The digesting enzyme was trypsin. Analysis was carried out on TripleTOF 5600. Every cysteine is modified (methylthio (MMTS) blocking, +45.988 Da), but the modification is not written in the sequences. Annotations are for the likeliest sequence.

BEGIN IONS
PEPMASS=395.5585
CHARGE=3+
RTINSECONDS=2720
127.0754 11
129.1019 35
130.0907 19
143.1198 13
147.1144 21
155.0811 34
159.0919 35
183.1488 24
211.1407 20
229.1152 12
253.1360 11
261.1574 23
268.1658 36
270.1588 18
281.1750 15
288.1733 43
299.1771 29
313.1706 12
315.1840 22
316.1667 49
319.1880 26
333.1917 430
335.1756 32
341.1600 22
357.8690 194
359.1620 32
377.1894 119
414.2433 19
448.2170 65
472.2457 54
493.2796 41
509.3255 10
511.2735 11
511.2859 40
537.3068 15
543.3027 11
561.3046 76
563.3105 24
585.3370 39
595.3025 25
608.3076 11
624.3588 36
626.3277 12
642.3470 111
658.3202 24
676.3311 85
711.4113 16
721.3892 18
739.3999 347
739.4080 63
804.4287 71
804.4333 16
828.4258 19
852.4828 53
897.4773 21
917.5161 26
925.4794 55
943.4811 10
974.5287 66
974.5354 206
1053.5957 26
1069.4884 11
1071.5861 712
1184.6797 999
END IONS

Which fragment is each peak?
y1-H2O: 129.1019
y1: 147.1144
imm. W: 159.0919
a2: 183.1488
b2: 211.1407
b3: 268.1658
y2-H2O: 315.1840
y2-NH3: 316.1667
y2: 333.1917
y9+++: 357.8690
y3: 448.2170
b9-NH3++: 511.2735
int. PGLKD: 511.2859
y4-H2O: 543.3027
y4: 561.3046
y5-H2O: 658.3202
y5: 676.3311
y6: 804.4287
b8: 852.4828
y7: 917.5161
y8: 974.5287
y9: 1071.5861

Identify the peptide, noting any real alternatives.
LPGLKDLDWK (confidence 0.99)